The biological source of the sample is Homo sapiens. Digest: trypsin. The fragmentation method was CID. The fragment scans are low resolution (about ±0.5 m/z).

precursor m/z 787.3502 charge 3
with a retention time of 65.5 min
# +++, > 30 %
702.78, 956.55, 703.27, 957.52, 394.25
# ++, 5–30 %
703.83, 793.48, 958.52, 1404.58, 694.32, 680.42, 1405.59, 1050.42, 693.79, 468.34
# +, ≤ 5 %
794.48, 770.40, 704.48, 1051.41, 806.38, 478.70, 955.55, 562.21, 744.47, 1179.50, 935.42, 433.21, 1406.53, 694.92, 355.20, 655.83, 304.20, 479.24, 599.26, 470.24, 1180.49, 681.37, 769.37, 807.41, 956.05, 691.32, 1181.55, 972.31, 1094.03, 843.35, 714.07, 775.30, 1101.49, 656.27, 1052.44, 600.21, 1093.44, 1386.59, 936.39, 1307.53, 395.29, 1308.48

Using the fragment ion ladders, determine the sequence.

Precursor m/z 787.3502, charge 3+, neutral mass 2359.029 Da.

y ladder, starting at 19.018 for water plus a proton, read from the C-terminus:
y2 304.20: +285.18 = a mass that would fit E + R, or V + W
y3 433.21: +129.01 = E
y4 562.21: +129.00 = E
y5 691.32: +129.11 = E
y6 806.38: +115.06 = D
y7 935.42: +129.04 = E
y8 1050.42: +115.00 = D
y9 1179.50: +129.08 = E
y10 1307.53: +128.03 = Q
y11 1404.58: +97.05 = P
Taking the last y ion from MH+ leaves 955.46 = a gap, not read here

b ions: N-terminus first, starting mass one proton (1.007):
b1 468.34: +467.33 = Y with the terminal +304.21
b3 680.42: +212.08 = a mass that would fit D + P, or L/I + V
b4 793.48: +113.06 = L/I
b5 956.55: +163.07 = Y

Reading, N- to C-terminus: (tmtpro)-Y[gap 212.08]LYPQEDEDEEE[gap 285.18] (unresolved stretches are given as masses). Any L could be I.

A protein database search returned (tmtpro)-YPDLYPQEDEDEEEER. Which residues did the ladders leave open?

PD accounts for the 212.08 gap (calc. 212.080).
ER accounts for the 285.18 gap (calc. 285.144).
Peptide mass: 2359.030 Da (calculated).

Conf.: high
Peak assignments:
- y2, 304.20
- y3, 433.21
- b1, 468.34
- y4, 562.21
- b8++, 655.83
- b3, 680.42
- b3 13C, 681.37
- y5, 691.32
- y11-H2O++, 693.79
- y11++, 702.78
- b4, 793.48
- b4 13C, 794.48
- y6, 806.38
- y6 13C, 807.41
- y7, 935.42
- y7 13C, 936.39
- b13-H2O++, 955.55
- b5, 956.55
- b5 13C, 957.52
- y8, 1050.42
- y8 13C, 1051.41
- y9, 1179.50
- y9 13C, 1180.49
- y10, 1307.53
- y10 13C, 1308.48
- y11, 1404.58
- y11 13C, 1405.59